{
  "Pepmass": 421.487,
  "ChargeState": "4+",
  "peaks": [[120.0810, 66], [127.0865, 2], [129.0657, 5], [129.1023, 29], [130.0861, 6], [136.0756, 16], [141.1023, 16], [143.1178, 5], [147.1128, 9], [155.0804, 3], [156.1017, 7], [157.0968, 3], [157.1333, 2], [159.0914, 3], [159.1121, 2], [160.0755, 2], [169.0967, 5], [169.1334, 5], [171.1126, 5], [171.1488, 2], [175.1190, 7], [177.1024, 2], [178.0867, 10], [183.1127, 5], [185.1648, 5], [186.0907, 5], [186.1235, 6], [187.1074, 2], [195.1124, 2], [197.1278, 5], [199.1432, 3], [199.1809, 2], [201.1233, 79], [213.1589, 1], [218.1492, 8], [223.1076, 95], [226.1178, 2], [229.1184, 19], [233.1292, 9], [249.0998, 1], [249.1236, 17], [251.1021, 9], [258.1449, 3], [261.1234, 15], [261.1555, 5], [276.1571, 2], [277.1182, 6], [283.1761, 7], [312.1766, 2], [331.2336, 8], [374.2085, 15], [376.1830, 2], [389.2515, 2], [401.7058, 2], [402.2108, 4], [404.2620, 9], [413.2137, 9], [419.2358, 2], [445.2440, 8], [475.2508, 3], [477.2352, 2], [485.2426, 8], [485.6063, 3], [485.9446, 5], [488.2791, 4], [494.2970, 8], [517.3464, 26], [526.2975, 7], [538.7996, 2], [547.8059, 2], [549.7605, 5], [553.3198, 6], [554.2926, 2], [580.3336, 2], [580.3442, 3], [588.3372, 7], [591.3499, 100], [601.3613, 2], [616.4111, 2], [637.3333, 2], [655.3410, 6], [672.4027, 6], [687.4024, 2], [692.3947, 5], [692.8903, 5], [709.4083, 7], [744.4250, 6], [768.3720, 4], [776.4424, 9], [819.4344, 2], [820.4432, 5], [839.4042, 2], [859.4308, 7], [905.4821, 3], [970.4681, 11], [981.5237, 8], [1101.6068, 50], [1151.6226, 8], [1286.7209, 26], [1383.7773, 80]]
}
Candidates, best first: {"DIAPGKPVEC[+57.0215]VITRK": "secure, 99%"}
Chemical formula: C73H127N21O22S
Share of listed intensity explained: 37%
Cleavages seen: 10 of 14
Observed mass: 1681.919 Da
Order not shown by the fragments: D1-I2, G5-K6, P7-V8, T13-R14
Explained peaks: y1 +K (147.1128) | y3 +TR (404.2620) | y4 +I (517.3464) | y5 +V (616.4111) | y6 +C[+57.0215] (776.4424) | y7 +E (905.4821) | y9 +PV (1101.6068) | y11 +GK (1286.7209) | y12 +P (1383.7773) | y12^2+ (692.3947) | y13^3+ +A (485.6063) | b2 +DI (229.1184) | y1-H2O (129.1023) | y1-NH3 (130.0861) | b9-H2O^2+ (445.2440) | a2 (201.1233) | APG internal (226.1178) | PGK internal (283.1761) | y13^3+ M+1 (485.9446) | y12^2+ M+1 (692.8903)

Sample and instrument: The sample comes from Nematostella vectensis. Cleaved with trypsin. The instrument used was Q Exactive. Fragments with a clear isotope pattern were recalculated as singly charged ions.